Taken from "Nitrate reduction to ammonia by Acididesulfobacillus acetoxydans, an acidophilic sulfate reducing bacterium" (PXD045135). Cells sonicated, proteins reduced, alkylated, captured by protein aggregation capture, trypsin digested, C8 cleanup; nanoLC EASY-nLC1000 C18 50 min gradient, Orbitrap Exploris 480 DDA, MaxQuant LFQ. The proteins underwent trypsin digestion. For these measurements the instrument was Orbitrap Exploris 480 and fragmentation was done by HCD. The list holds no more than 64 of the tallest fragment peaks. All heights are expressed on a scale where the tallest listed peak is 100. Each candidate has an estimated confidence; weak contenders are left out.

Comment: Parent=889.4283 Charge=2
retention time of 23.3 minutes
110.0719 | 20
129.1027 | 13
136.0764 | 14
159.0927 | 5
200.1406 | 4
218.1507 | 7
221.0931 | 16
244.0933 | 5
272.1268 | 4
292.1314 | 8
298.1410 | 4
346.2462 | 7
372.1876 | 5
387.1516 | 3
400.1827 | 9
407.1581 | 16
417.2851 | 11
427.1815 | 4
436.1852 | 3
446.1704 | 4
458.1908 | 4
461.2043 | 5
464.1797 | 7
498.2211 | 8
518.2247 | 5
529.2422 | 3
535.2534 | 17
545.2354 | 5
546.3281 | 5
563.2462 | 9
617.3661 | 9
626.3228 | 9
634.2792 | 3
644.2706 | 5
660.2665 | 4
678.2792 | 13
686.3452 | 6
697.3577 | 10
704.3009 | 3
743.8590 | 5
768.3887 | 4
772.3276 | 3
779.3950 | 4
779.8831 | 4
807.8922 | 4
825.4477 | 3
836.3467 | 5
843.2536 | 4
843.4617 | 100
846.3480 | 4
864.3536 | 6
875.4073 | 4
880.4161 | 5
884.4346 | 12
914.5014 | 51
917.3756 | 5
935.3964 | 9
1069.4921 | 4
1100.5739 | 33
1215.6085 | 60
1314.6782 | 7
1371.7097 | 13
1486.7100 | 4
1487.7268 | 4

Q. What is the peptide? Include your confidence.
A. YGADGVDWAPEAEAKAK
Confidence: near certain, 99%
Other contenders: -

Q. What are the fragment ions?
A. y(1)-H2O (129.1027) | Imm-Y (136.0764) | Imm-W (159.0927) | y(2)-H2O (200.1406) | y(2) (218.1507) | b(2) (221.0931) | GAD internal (244.0933) | DGV internal (272.1268) | b(3) (292.1314) | APE internal (298.1410) | y(3) (346.2462) | DGVD internal (387.1516) | b(4) (407.1581) | y(4) (417.2851) | PEAE internal (427.1815) | a(5) (436.1852) | b(5)-H2O (446.1704) | b(5) (464.1797) | PEAEA internal (498.2211) | a(6) (535.2534) | b(6)-H2O (545.2354) | y(5) (546.3281) | b(6) (563.2462) | y(6) (617.3661) | b(7)-H2O (660.2665) | b(7) (678.2792) | y(13)²⁺ (686.3452) | y(14)²⁺ (743.8590) | y(15)²⁺ (779.3950) | y(16)²⁺ (807.8922) | y(8)-H2O (825.4477) | y(8) (843.4617) | b(8)-H2O (846.3480) | b(8) (864.3536) | p-H2O²⁺ (880.4161) | y(9) (914.5014) | b(9)-H2O (917.3756) | b(9) (935.3964) | y(10) (1100.5739) | y(11) (1215.6085) | y(12) (1314.6782) | y(13) (1371.7097) | y(14) (1486.7100)

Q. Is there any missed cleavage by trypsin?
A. 1, on the C-terminal side of K15.